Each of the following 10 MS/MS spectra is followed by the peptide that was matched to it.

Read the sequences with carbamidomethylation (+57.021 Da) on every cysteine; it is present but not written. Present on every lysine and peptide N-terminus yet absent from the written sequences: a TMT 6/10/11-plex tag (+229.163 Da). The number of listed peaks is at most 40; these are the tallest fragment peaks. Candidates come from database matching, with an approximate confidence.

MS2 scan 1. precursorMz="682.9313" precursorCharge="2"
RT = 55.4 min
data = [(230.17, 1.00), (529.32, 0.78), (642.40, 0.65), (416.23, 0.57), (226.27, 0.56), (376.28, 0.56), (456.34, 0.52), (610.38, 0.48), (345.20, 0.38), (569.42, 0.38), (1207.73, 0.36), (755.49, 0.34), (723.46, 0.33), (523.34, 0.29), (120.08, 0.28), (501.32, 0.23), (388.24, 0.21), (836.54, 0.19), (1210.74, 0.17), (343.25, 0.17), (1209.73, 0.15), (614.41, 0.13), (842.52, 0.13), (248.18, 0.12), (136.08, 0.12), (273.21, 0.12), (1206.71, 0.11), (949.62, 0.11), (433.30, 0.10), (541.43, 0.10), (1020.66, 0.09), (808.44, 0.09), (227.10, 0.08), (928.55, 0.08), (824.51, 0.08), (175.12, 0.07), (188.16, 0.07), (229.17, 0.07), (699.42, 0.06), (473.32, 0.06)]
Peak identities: {"y(1)": 376.28, "y(2)": 523.34, "y(3)": 610.38, "y(4)": 723.46, "y(5)": 836.54, "y(6)": 949.62, "y(7)": 1020.66, "b(1)": 345.20, "b(2)": 416.23, "b(3)": 529.32, "b(4)": 642.40, "b(5)": 755.49, "b(6)": 842.52, "b(6)-H2O": 824.51, "a(2)": 388.24, "a(3)": 501.32, "a(4)": 614.41, "immonium F": 120.08, "intact tag": 230.17}
Likeliest peptide: DALLLSFK
Estimated confidence: 99%
Cleavages seen: 7 of 7

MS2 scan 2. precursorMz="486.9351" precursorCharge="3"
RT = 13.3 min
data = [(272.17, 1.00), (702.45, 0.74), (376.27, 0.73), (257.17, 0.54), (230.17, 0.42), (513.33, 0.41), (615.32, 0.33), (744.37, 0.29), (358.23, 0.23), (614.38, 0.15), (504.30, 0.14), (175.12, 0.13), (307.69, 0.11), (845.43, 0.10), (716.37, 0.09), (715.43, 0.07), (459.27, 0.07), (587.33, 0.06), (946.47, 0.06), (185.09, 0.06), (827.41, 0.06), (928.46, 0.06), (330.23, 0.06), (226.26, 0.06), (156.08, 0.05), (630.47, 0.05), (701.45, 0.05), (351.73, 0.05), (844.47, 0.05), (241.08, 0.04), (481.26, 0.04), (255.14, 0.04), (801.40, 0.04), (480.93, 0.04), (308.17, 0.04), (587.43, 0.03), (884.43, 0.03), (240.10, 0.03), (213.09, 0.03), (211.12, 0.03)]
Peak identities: {"y(1)": 376.27, "y(2)": 513.33, "y(2)^2": 257.17, "y(3)": 614.38, "y(3)^2": 307.69, "y(4)": 715.43, "y(5)": 844.47, "b(1)": 358.23, "b(3)": 615.32, "b(4)": 744.37, "b(5)": 845.43, "b(6)": 946.47, "b(5)-H2O": 827.41, "b(6)-H2O": 928.46, "a(1)": 330.23, "a(2)": 459.27, "a(3)": 587.33, "a(4)": 716.37, "p-H2O^3": 480.93, "p-NH3^3": 481.26, "intact tag": 230.17}
Likeliest peptide: QEQETTHK
Estimated confidence: 99%
Cleavages seen: 6 of 7

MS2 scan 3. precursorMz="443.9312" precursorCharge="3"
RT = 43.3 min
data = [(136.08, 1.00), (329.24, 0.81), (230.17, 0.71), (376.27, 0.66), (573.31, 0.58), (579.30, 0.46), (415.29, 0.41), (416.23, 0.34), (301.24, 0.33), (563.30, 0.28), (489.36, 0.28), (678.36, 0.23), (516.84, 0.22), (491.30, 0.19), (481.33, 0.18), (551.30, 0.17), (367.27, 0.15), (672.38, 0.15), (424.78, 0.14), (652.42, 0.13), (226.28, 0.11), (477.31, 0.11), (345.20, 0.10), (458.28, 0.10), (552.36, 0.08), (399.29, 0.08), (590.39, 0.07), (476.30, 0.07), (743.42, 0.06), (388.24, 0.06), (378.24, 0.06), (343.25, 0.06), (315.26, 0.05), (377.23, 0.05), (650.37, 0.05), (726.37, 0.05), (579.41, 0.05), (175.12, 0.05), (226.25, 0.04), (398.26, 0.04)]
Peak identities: {"y(1)": 376.27, "y(2)": 489.36, "y(3)": 652.42, "b(1)": 345.20, "b(2)": 416.23, "b(3)": 579.30, "b(4)": 678.36, "a(2)": 388.24, "a(3)": 551.30, "a(4)": 650.37, "immonium Y": 136.08, "intact tag": 230.17}
Likeliest peptide: DAYVYLK
Estimated confidence: 98%
Cleavages seen: 6 of 6

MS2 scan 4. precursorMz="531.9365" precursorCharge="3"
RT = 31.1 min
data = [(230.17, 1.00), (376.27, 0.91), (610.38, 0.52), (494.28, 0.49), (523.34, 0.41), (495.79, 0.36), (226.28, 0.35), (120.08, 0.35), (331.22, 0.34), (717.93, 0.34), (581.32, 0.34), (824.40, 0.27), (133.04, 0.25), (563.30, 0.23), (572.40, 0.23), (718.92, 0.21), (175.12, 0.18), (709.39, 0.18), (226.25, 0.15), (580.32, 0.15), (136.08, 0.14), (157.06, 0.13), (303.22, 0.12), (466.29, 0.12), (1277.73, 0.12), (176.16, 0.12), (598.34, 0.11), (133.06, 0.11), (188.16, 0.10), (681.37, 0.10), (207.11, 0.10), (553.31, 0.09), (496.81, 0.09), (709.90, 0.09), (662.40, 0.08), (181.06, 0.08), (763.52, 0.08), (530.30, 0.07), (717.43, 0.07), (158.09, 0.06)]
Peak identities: {"y(1)": 376.27, "y(2)": 523.34, "y(3)": 610.38, "b(1)": 331.22, "b(2)": 494.28, "b(3)": 581.32, "b(5)": 824.40, "b(3)-H2O": 563.30, "a(1)": 303.22, "a(2)": 466.29, "a(3)": 553.31, "immonium F": 120.08, "immonium C(cam)": 133.04, "immonium Y": 136.08, "intact tag": 230.17}
Likeliest peptide: TYSQDCSFK
Estimated confidence: 99%
Cleavages seen: 7 of 8

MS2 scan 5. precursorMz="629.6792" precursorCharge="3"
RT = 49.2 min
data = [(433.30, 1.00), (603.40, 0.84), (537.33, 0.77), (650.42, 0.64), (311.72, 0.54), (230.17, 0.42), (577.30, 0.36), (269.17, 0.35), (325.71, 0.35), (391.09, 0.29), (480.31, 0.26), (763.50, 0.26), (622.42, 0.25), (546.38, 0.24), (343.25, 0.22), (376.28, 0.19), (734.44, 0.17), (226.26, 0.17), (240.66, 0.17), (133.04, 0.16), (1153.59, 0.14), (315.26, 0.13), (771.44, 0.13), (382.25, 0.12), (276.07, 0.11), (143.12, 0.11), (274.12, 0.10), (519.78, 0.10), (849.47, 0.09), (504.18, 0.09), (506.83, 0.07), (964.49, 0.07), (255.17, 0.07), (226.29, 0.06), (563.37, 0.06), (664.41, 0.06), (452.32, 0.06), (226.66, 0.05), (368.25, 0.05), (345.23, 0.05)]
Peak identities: {"y(1)": 376.28, "y(2)": 433.30, "y(3)": 546.38, "y(4)": 603.40, "y(5)": 734.44, "y(6)": 849.47, "y(7)": 964.49, "b(1)": 343.25, "b(2)": 480.31, "b(2)^2": 240.66, "b(3)": 537.33, "b(3)^2": 269.17, "b(4)": 650.42, "b(4)^2": 325.71, "b(5)": 763.50, "b(5)^2": 382.25, "b(7)^2": 519.78, "b(8)": 1153.59, "b(8)^2": 577.30, "a(1)": 315.26, "a(2)": 452.32, "a(4)": 622.42, "int LC": 274.12, "int CD": 276.07, "int CDD": 391.09, "int LCDD": 504.18, "immonium C(cam)": 133.04, "intact tag": 230.17}
Likeliest peptide: LHGILCDDMGLGK
Estimated confidence: 99%
Cleavages seen: 12 of 12

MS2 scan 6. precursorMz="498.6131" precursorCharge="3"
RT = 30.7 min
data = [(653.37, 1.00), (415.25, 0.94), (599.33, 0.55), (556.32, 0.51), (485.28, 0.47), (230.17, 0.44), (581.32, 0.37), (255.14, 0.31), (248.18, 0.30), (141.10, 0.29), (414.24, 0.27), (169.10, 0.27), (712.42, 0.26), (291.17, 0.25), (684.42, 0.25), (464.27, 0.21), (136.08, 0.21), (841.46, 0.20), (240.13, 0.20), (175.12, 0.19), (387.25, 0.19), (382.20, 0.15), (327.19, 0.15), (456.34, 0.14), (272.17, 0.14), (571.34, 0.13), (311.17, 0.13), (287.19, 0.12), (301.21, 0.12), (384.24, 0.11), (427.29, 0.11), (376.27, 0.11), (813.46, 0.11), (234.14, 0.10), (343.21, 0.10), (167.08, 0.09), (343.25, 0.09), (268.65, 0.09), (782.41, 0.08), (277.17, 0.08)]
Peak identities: {"y(1)": 175.12, "y(2)": 272.17, "y(3)": 343.21, "y(4)": 414.24, "y(5)": 485.28, "y(6)": 556.32, "y(7)": 653.37, "y(7)^2": 327.19, "b(1)": 287.19, "b(2)": 415.25, "b(4)": 599.33, "b(5)": 712.42, "b(6)": 841.46, "y(2)-NH3": 255.14, "b(4)-H2O": 581.32, "a(2)": 387.25, "a(4)": 571.34, "a(5)": 684.42, "a(6)": 813.46, "int PA-CO": 141.10, "int PA": 169.10, "int PAA": 240.13, "int PAAA": 311.17, "int PAAAA": 382.20, "intact tag": 230.17}
Likeliest peptide: GQPSLEPAAAAPR
Estimated confidence: 99%
Cleavages seen: 11 of 12

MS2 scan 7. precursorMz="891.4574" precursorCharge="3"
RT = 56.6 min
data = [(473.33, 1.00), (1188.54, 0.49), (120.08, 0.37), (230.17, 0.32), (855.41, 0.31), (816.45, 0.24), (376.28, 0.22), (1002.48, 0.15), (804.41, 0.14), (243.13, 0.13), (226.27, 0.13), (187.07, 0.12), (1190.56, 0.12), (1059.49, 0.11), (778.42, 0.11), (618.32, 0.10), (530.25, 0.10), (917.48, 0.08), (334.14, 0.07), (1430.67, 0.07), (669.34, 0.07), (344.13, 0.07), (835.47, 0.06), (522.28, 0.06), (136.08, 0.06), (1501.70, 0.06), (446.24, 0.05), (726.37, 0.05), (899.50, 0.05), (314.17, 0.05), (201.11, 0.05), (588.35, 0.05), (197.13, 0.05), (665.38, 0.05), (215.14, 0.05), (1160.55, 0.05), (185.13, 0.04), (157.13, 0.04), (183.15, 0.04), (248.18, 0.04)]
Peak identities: {"y(1)": 376.28, "y(2)": 473.33, "y(3)": 588.35, "y(5)": 816.45, "b(2)": 522.28, "b(3)": 669.34, "b(4)": 726.37, "b(5)": 855.41, "b(6)": 1002.48, "b(7)": 1059.49, "b(8)": 1188.54, "b(10)": 1430.67, "b(11)": 1501.70, "a(8)": 1160.55, "int AI-CO": 157.13, "int AI": 185.13, "int GE": 187.07, "int EI-CO": 215.14, "int EI": 243.13, "int IEA": 314.17, "int FGE": 334.14, "int PMD": 344.13, "immonium F": 120.08, "immonium Y": 136.08, "intact tag": 230.17}
Likeliest peptide: EYFGEFGEIEAIELPMDPK
Estimated confidence: 99%
Cleavages seen: 13 of 18

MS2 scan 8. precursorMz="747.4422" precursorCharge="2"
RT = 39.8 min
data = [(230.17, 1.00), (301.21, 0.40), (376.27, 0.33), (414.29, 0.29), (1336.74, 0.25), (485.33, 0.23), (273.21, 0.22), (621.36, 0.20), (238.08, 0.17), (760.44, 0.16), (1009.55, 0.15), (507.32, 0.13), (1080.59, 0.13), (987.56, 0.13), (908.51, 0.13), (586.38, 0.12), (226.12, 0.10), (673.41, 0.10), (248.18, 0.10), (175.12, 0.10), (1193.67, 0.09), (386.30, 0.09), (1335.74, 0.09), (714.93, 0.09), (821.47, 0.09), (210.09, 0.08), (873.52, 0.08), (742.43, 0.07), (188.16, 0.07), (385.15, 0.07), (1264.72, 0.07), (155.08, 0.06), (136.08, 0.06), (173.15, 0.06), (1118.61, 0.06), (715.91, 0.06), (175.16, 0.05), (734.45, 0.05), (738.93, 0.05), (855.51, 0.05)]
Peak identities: {"y(1)": 376.27, "y(2)": 507.32, "y(3)": 621.36, "y(5)": 821.47, "y(6)": 908.51, "y(7)": 1009.55, "y(8)": 1080.59, "y(9)": 1193.67, "b(1)": 301.21, "b(2)": 414.29, "b(3)": 485.33, "b(4)": 586.38, "b(5)": 673.41, "b(6)": 760.44, "b(7)": 873.52, "b(8)": 987.56, "b(9)": 1118.61, "b(6)-H2O": 742.43, "b(7)-H2O": 855.51, "a(1)": 273.21, "a(2)": 386.30, "intact tag": 230.17}
Likeliest peptide: ALATSSINMK
Estimated confidence: 99%
Cleavages seen: 9 of 9

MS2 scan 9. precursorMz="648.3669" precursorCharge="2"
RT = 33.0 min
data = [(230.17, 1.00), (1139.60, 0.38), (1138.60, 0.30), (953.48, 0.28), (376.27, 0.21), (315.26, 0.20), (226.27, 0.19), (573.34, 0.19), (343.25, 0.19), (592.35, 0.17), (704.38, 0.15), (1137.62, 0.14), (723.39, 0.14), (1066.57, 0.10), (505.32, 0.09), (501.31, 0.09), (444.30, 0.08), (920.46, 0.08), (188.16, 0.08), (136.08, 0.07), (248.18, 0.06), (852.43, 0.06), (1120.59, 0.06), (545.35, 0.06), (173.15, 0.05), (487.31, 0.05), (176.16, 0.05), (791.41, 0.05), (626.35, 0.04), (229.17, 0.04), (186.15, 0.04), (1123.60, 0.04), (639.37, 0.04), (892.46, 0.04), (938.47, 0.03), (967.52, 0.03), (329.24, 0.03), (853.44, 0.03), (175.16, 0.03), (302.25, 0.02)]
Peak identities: {"y(1)": 376.27, "y(2)": 505.32, "y(3)": 592.35, "y(4)": 723.39, "y(5)": 852.43, "y(6)": 953.48, "b(1)": 343.25, "b(2)": 444.30, "b(3)": 573.34, "b(4)": 704.38, "b(5)": 791.41, "b(6)": 920.46, "y(2)-H2O": 487.31, "a(1)": 315.26, "a(3)": 545.35, "a(6)": 892.46, "p-H2O^2": 639.37, "intact tag": 230.17}
Likeliest peptide: ITEMSEK
Estimated confidence: 99%
Cleavages seen: 6 of 6

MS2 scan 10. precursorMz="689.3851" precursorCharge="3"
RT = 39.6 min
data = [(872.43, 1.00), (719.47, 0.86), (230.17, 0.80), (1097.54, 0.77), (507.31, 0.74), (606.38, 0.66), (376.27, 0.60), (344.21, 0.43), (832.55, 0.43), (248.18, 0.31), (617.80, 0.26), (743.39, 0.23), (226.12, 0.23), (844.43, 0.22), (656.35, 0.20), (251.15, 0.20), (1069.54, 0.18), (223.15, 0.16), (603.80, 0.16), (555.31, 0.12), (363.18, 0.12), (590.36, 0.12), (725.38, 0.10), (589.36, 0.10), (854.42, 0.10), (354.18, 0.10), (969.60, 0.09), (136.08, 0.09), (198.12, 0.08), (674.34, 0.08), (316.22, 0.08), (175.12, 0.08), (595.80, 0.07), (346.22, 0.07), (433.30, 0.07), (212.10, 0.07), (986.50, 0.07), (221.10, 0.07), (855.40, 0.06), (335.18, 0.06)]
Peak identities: {"y(1)": 376.27, "y(2)": 507.31, "y(3)": 606.38, "y(4)": 719.47, "y(5)": 832.55, "y(6)": 969.60, "b(1)": 344.21, "b(3)": 555.31, "b(4)": 656.35, "b(5)": 743.39, "b(6)": 872.43, "b(8)": 1097.54, "b(9)^2": 617.80, "b(10)^2": 674.34, "y(3)-NH3": 589.36, "b(5)-H2O": 725.38, "b(6)-H2O": 854.42, "b(6)-NH3": 855.40, "a(1)": 316.22, "a(6)": 844.43, "a(8)": 1069.54, "int PQ-CO": 198.12, "int PN": 212.10, "int HL-CO": 223.15, "int PQ": 226.12, "int HL": 251.15, "int PQH": 363.18, "intact tag": 230.17}
Likeliest peptide: NPNTSEPQHLLVMK
Estimated confidence: 99%
Cleavages seen: 11 of 13

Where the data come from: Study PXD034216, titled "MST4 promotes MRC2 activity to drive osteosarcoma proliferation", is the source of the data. The sample is from Homo sapiens. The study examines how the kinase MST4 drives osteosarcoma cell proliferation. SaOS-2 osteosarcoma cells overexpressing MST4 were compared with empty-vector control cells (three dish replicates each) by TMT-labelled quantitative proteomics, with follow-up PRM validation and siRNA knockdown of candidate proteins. Sample conditions: strain: SaOS-2; material: osteosarcoma cells; tmt mix: MST4 overexpression and empty vector control, three replicates each. The proteins underwent trypsin digestion. Spectra from Orbitrap Fusion, fragmentation method HCD.